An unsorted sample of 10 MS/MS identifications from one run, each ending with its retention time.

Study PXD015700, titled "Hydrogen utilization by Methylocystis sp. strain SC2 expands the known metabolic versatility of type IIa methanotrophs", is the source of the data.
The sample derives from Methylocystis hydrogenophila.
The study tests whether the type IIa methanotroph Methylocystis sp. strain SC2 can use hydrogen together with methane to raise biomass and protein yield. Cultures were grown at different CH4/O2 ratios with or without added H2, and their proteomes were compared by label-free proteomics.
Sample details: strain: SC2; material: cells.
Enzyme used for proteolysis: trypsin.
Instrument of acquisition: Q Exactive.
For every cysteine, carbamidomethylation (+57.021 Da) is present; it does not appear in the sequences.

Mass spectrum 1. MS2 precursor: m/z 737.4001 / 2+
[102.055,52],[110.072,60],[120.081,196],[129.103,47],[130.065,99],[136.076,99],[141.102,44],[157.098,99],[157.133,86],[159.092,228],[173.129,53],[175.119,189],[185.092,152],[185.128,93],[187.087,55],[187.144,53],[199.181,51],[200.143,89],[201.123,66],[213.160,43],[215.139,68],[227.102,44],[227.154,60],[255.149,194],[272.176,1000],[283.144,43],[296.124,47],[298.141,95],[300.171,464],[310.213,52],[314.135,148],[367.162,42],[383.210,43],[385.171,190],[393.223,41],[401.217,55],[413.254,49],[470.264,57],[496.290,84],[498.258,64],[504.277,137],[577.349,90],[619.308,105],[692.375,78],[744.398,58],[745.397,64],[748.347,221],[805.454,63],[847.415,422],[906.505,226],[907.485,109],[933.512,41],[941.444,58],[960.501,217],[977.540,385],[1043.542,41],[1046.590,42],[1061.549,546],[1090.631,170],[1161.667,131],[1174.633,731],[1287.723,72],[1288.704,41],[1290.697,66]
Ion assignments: 175.119 = y1 +R | 504.277 = y4 +VTE | 619.308 = y5 +D | 748.347 = y6 +E | 847.415 = y7 +V | 960.501 = y8 +L | 1061.549 = y9 +T | 1174.633 = y10 +I | 1287.723 = y11 +I | 300.171 = b2 +WI | 413.254 = b3 +I | 1043.542 = y9-H2O | 496.290 = b4-H2O | 272.176 = a2 | 173.129 = int. VT-CO | 187.144 = int. IT-CO | 201.123 = int. VT | 213.160 = int. LV | 215.139 = int. IT | 102.055 = imm E | 159.092 = imm W
Assignment: WIITLVEDVTER
Probability correct: 99%
Also possible: n/a
RT: 107.7 min

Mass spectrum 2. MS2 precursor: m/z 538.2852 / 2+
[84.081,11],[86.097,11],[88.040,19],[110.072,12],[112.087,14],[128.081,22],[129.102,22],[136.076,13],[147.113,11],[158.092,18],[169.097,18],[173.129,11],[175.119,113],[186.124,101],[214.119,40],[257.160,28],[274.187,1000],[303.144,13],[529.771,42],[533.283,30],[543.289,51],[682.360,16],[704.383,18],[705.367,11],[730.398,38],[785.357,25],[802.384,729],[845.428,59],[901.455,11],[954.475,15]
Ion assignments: 175.119 = y1 +R | 274.187 = y2 +V | 543.289 = y5 +PGD | 214.119 = b2 +NV | 533.283 = b4 +YR | 802.384 = b7 +PGD | 901.455 = b8 +V | 158.092 = y1-NH3 | 257.160 = y2-NH3 | 682.360 = y6-NH3 | 845.428 = y7-NH3 | 785.357 = b7-NH3 | 186.124 = a2 | 529.771 = prec-NH3^2+ | 88.040 = imm D | 112.087 = imm R-NH3 | 136.076 = imm Y
Assignment: NVYRPGDVR
Probability correct: 98%
Also possible: n/a
RT: 20.4 min

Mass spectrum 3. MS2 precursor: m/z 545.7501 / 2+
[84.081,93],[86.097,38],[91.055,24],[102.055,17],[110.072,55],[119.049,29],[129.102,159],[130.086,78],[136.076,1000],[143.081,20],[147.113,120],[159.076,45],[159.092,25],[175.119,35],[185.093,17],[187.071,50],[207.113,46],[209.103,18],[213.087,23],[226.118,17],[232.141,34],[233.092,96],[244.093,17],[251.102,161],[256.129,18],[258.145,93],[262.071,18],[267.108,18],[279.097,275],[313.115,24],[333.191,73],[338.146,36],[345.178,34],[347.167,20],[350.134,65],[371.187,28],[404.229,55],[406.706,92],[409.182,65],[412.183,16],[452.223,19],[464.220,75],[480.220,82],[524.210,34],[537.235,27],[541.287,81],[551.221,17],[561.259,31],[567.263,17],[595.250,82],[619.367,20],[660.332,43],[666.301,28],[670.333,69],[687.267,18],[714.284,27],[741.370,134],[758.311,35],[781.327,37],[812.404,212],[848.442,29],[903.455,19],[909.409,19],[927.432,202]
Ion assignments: 147.113 = y1 +K | 333.191 = y2 +W | 404.229 = y3 +A | 541.287 = y4 +H | 670.333 = y5 +E | 741.370 = y6 +A | 371.187 = y6^2+ | 812.404 = y7 +A | 406.706 = y7^2+ | 927.432 = y8 +D | 464.220 = y8^2+ | 279.097 = b2 +YD | 350.134 = b3 +A | 687.267 = b6 +AEH | 758.311 = b7 +A | 129.102 = y1-H2O | 130.086 = y1-NH3 | 251.102 = a2 | 537.235 = prec-NH3^2+ | 143.081 = int. AA | 159.076 = int. DA-CO | 187.071 = int. DA | 209.103 = int. HA | 267.108 = int. EH | 338.146 = int. AEH | 409.182 = int. AAEH | 84.081 = imm K-NH3 | 102.055 = imm E | 110.072 = imm H | 136.076 = imm Y | 159.092 = imm W
Assignment: YDAAEHAWK
Probability correct: 99%
Also possible: n/a
RT: 25.5 min

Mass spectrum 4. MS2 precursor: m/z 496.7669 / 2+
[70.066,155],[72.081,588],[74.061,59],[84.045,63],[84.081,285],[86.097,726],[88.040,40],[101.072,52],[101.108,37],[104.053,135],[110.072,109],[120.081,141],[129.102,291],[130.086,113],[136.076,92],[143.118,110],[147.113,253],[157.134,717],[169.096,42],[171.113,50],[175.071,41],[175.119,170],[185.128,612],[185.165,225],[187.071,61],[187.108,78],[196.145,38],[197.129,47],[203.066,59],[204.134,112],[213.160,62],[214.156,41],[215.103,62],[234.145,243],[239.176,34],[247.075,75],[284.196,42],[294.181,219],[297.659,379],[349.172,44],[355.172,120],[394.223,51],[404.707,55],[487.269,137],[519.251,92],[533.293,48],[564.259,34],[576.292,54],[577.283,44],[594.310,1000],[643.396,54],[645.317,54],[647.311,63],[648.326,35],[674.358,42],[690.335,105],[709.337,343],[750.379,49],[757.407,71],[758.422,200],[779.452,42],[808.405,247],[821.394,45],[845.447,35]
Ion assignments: 175.119 = y1 +R | 594.310 = y5 | 297.659 = y5^2+ | 709.337 = y6 +D | 355.172 = y6^2+ | 808.405 = y7 +V | 404.707 = y7^2+ | 185.128 = b2 +AL | 284.196 = b3 +V | 577.283 = y5-NH3 | 157.134 = a2 | 185.165 = int. LV-CO | 187.108 = int. VD-CO | 213.160 = int. LV | 215.103 = int. VD | 70.066 = imm P | 72.081 = imm V | 86.097 = imm L/I | 88.040 = imm D | 110.072 = imm H
Assignment: ALVDPNAHR
Probability correct: 95%
Also possible: n/a
RT: 20.3 min

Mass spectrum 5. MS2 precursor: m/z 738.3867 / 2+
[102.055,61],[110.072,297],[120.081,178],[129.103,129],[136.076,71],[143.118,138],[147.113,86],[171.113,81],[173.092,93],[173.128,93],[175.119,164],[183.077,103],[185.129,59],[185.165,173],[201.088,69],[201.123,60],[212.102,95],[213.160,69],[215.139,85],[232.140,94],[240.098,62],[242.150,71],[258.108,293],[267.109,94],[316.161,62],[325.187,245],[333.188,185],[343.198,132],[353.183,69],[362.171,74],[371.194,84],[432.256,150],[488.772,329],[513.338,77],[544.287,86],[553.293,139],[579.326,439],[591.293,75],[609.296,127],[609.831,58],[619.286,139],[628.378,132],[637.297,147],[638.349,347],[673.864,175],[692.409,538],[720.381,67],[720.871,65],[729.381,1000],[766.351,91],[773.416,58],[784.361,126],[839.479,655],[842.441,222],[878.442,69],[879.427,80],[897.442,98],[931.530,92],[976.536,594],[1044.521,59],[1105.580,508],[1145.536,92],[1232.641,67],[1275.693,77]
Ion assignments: 175.119 = y1 +R | 232.140 = y2 +G | 333.188 = y3 +T | 432.256 = y4 +V | 579.326 = y5 +F | 692.409 = y6 +I | 839.479 = y7 +F | 976.536 = y8 +H | 488.772 = y8^2+ | 1105.580 = y9 +E | 553.293 = y9^2+ | 609.831 = y10^2+ +I | 1275.693 = y11 +G | 638.349 = y11^2+ | 673.864 = y12^2+ +A | 201.088 = b2 +EA | 258.108 = b3 +G | 371.194 = b4 +I | 637.297 = b6 +EH | 784.361 = b7 +F | 897.442 = b8 +I | 1044.521 = b9 +F | 316.161 = y3-NH3 | 544.287 = y9-H2O^2+ | 183.077 = b2-H2O | 240.098 = b3-H2O | 353.183 = b4-H2O | 619.286 = b6-H2O | 766.351 = b7-H2O | 879.427 = b8-H2O | 102.055 = a1 | 173.092 = a2 | 343.198 = a4 | 609.296 = a6 | 729.381 = prec-H2O^2+ | 143.118 = int. GI-CO | 171.113 = int. GI | 173.128 = int. VT-CO | 201.123 = int. VT | 242.150 = int. AGI | 267.109 = int. EH | 110.072 = imm H | 120.081 = imm F
Assignment: EAGIEHFIFVTGR
Probability correct: 99%
Also possible: n/a
RT: 77.4 min

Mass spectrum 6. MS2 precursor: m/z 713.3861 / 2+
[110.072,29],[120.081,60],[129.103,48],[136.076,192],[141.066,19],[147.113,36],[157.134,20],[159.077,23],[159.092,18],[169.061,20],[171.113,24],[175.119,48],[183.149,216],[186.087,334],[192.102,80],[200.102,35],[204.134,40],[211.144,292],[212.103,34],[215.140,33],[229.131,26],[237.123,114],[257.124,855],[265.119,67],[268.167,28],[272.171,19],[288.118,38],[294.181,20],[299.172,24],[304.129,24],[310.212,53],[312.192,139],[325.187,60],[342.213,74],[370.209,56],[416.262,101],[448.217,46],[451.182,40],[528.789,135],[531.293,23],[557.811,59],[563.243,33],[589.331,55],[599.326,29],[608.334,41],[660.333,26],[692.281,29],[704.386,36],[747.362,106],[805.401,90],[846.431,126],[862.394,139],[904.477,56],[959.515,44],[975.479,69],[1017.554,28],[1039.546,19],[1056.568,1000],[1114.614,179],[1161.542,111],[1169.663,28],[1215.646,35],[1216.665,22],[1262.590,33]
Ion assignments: 175.119 = y1 +R | 416.262 = y4 +GLA | 531.293 = y5 +D | 660.333 = y6 +E | 747.362 = y7 +S | 846.431 = y8 +V | 959.515 = y9 +I | 1056.568 = y10 +P | 528.789 = y10^2+ | 1169.663 = y11 +L | 186.087 = b2 +AN | 257.124 = b3 +A | 370.209 = b4 +L | 342.213 = y3-NH3 | 1039.546 = y10-NH3 | 169.061 = b2-NH3 | 229.131 = a3 | 704.386 = prec-H2O^2+ | 171.113 = int. GL | 183.149 = int. LP-CO | 211.144 = int. LP | 299.172 = int. NAL | 310.212 = int. PIV
Assignment: ANALPIVSEDGLAR
Probability correct: 99%
Also possible: n/a
Another precursor seems to contribute: YTGEIGVEDWEK (2+, m/z 713.33): 147.113 = y1 | 265.119 = b2 | 451.182 = b4 | 862.394 = y7 | 975.479 = y8 | 1161.542 = y10 | 1262.590 = y11
RT: 70.0 min

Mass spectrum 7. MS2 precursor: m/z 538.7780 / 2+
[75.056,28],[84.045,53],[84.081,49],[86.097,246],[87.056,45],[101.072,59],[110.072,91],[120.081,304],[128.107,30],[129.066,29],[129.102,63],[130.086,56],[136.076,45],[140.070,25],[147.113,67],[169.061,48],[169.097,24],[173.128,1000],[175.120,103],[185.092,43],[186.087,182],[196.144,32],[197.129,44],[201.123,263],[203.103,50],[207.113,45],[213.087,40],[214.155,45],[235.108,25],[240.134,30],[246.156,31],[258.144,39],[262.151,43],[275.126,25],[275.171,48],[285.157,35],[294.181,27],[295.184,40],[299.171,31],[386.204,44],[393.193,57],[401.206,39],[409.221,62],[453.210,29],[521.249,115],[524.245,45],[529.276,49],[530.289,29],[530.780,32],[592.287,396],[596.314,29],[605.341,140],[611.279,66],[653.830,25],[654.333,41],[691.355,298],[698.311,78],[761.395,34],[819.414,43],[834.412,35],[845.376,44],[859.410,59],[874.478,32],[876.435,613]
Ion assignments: 175.120 = y1 +R | 262.151 = y2 +S | 393.193 = y3 +M | 521.249 = y4 +Q | 592.287 = y5 +A | 691.355 = y6 +V | 819.414 = y7 +Q | 876.435 = y8 +G | 201.123 = b2 +SI | 258.144 = b3 +G | 386.204 = b4 +Q | 401.206 = y7-H2O^2+ | 859.410 = y8-NH3 | 240.134 = b3-H2O | 173.128 = a2 | 186.087 = int. GQ | 285.157 = int. GQV | 299.171 = int. IGQ | 84.045 = imm Q-NH3 | 86.097 = imm L/I | 101.072 = imm Q
Assignment: SIGQVAQMSR
Probability correct: 99%
Also possible: n/a
RT: 35.4 min

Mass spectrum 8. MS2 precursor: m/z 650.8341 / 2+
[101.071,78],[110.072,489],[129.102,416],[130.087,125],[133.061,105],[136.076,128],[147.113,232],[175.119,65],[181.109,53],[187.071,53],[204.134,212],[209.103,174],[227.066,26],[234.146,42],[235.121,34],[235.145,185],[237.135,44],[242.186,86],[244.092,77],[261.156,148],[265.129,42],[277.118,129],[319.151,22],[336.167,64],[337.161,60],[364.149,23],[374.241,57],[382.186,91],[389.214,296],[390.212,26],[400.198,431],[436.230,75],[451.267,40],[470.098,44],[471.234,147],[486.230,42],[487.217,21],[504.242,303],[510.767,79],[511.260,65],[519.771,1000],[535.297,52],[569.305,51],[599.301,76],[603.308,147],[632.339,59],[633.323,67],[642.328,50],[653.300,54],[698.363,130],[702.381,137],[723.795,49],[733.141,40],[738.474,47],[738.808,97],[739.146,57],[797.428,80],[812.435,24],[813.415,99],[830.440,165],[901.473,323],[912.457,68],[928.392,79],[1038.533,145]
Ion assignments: 147.113 = y1 +K | 204.134 = y2 +G | 389.214 = y4 +GQ | 504.242 = y5 +D | 603.308 = y6 +V | 702.381 = y7 +V | 830.440 = y8 +Q | 901.473 = y9 +A | 1038.533 = y10 +H | 519.771 = y10^2+ | 569.305 = y11^2+ +V | 400.198 = b3 +YVH | 471.234 = b4 +A | 698.363 = b6 +QV | 797.428 = b7 +V | 912.457 = b8 +D | 129.102 = y1-H2O | 130.087 = y1-NH3 | 486.230 = y5-H2O | 487.217 = y5-NH3 | 813.415 = y8-NH3 | 510.767 = y10-H2O^2+ | 511.260 = y10-NH3^2+ | 382.186 = b3-H2O | 390.212 = b7-H2O^2+ | 235.145 = a2 | 642.328 = prec-NH3^2+ | 181.109 = int. HA-CO | 209.103 = int. HA | 237.135 = int. VH | 337.161 = int. HAQ | 436.230 = int. VHAQ | 101.071 = imm Q | 110.072 = imm H | 136.076 = imm Y
Assignment: YVHAQVVDGQGK
Probability correct: 99%
Also possible: n/a
RT: 20.2 min

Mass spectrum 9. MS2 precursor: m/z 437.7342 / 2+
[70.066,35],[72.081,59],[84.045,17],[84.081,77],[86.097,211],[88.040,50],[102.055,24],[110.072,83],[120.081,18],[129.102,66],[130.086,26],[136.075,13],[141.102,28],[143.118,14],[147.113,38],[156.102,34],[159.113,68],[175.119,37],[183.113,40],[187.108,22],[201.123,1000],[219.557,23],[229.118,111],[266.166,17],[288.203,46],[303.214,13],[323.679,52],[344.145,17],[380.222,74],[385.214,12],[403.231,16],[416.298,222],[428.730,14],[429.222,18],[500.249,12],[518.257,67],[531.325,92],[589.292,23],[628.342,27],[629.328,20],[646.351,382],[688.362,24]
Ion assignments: 147.113 = y1 +K | 303.214 = y2 +R | 416.298 = y3 +L | 531.325 = y4 +D | 266.166 = y4^2+ | 646.351 = y5 +D | 323.679 = y5^2+ | 380.222 = y6^2+ +I | 229.118 = b2 +DI | 344.145 = b3 +D | 129.102 = y1-H2O | 130.086 = y1-NH3 | 628.342 = y5-H2O | 629.328 = y5-NH3 | 88.040 = a1 | 201.123 = a2 | 428.730 = prec-H2O^2+ | 429.222 = prec-NH3^2+ | 500.249 = int. DDLR | 84.081 = imm K-NH3 | 86.097 = imm L/I
Assignment: DIDDLRK
Probability correct: 99%
Also possible: n/a
RT: 21.7 min

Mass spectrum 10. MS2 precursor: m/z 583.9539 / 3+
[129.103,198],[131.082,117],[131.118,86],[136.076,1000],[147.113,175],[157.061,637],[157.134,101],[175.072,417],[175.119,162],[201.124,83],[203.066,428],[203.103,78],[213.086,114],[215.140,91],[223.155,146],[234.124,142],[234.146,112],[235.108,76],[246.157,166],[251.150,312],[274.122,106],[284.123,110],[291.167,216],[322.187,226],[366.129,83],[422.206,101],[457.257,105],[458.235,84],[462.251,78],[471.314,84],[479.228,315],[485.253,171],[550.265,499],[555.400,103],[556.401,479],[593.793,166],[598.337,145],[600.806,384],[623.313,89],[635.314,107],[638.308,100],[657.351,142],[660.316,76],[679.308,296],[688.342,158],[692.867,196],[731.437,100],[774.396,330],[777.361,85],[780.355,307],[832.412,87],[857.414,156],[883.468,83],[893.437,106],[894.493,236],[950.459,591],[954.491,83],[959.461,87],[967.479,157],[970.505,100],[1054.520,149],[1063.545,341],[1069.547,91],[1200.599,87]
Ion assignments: 147.113 = y1 +K | 234.146 = y2 +S | 291.167 = y3 +G | 422.206 = y4 +M | 479.228 = y5 +G | 550.265 = y6 +A | 679.308 = y7 +E | 780.355 = y8 +T | 893.437 = y9 +L | 950.459 = y10 +G | 1063.545 = y11 +L | 657.351 = y13^2+ +LH | 692.867 = y14^2+ +A | 774.396 = y15^2+ +Y | 203.066 = b2 +SD | 366.129 = b3 +Y | 857.414 = b8 | 970.505 = b9 +L | 1200.599 = b11 +TE | 129.103 = y1-H2O | 175.072 = a2 | 215.140 = int. LT | 223.155 = int. LH-CO | 235.108 = int. YA | 251.150 = int. LH | 322.187 = int. ALH | 485.253 = int. YALH | 136.076 = imm Y
Assignment: SDYALHLGLTEAGMGSK
Probability correct: 99%
Also possible: n/a
RT: 68.0 min